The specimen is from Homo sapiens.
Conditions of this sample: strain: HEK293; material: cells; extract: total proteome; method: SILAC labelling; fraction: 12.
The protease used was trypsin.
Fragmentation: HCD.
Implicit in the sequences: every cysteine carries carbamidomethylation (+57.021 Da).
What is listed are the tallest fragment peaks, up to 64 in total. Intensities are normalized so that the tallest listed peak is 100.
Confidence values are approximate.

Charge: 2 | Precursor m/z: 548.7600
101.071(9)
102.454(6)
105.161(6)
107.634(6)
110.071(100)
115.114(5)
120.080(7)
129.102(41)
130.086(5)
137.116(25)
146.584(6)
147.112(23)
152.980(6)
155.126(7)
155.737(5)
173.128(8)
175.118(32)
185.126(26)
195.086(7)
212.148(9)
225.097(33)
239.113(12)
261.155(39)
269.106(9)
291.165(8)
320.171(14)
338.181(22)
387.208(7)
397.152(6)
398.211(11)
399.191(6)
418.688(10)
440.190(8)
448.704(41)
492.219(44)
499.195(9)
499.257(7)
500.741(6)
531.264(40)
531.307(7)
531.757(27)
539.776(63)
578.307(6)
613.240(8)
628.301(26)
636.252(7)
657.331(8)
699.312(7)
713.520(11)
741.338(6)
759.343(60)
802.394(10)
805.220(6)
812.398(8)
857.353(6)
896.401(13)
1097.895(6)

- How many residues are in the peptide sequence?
  Residue count: 9.

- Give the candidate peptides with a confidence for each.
  LSHMETHNK
Reliability: 99%

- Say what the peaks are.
  110.071 H immonium, 129.102 y1-H2O, 130.086 y1-NH3, 147.112 y1, 173.128 a2, 225.097 internal SH, 239.113 internal TH, 261.155 y2, 269.106 internal HM, 320.171 b3-H2O, 338.181 b3, 398.211 y3, 418.688 b7 2+, 440.190 y7-NH3 2+, 448.704 y7 2+, 492.219 y8 2+, 499.195 internal HMET, 499.257 y4, 628.301 y5, 699.312 b6, 741.338 y6-H2O, 759.343 y6, 896.401 y7